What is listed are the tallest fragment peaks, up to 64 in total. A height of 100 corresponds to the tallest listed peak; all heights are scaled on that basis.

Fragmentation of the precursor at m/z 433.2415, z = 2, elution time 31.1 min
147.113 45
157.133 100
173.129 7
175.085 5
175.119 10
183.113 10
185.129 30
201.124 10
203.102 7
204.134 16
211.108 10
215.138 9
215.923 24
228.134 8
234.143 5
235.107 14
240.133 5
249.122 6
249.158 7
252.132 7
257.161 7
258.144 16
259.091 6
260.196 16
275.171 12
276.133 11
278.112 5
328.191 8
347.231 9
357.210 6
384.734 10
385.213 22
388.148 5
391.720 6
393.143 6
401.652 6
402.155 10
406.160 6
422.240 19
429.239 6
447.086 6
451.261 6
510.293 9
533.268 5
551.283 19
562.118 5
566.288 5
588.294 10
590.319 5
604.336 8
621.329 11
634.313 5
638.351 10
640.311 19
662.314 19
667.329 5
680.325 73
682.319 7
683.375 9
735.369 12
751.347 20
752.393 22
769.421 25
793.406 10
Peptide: LNQYSLK [high, 99%]
Theoretical neutral mass: 864.4705 Da
Mass error: -2.4 ppm
Intensity explained: 18%
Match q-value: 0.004
From protein: TBC1 domain family member 8 (TBC1D8, F1N7K9)
Identified fragments:
147.11: y1+ +K
260.20: y2+ +L
347.23: y3+ +S
510.29: y4+ +Y
638.35: y5+ +Q
752.39: y6+ +N
228.13: b2+ +LN
621.33: y5-NH3+
735.37: y6-NH3+
211.11: b2-NH3+

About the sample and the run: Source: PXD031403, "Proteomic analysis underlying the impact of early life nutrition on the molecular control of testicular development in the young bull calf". Sample species: Bos taurus. Experimental condition: material: testes parenchyma. Protease: trypsin. The spectra come from Q Exactive, and fragmentation was by HCD.